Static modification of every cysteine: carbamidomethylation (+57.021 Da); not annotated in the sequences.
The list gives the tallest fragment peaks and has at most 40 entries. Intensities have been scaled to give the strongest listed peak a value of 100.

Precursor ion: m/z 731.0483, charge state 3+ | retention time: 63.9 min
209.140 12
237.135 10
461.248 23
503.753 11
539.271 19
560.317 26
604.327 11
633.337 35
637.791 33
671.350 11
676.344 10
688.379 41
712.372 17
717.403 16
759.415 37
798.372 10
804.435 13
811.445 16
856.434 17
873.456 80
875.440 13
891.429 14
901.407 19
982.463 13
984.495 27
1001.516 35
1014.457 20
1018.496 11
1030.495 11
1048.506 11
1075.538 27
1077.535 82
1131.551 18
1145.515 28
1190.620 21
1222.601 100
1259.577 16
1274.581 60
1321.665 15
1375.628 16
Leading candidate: APQVHALSSADLQNAQVSAQR - near certain, 99%
Modified residues: none | Chemical formula: C91H151N31O32 | Theoretical neutral mass: 2190.1141 Da | Backbone bonds with an ion: 10 of 20 | From protein: 2OG-Fe(II) oxygenase family protein (BN1205_084230, V4ZFB1) | Residues: 743-763 | Species: Toxoplasma gondii | Observed mass: 2190.123 Da
Fragment annotation: 209.14 -> internal VH-CO, 237.14 -> internal VH, 461.25 -> y4, 539.27 -> b11++, 560.32 -> y5, 604.33 -> b6, 671.35 -> y6-NH3, 688.38 -> y6, 717.40 -> b7, 759.42 -> y7, 804.44 -> b8, 856.43 -> y8-NH3, 873.46 -> y8, 984.50 -> y9-NH3, 1001.52 -> y9, 1077.54 -> b11, 1190.62 -> b12

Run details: Species in the dataset: Homo sapiens and Toxoplasma gondii RH. Conditions of this sample: strain: RH AP2XII-1 mAID / AP2XI-2 mAID; material: infected human foreskin fibroblast cells; genotype: AP2XII-1 and AP2XI-2 conditional double knockdown (auxin-inducible degron); treatment: indole-3-acetic acid (AP2 depletion); time: 48 h; medium: DMEM with 10% fetal bovine serum. Proteolysis was carried out with trypsin. The instrument in this experiment was Q Exactive HF.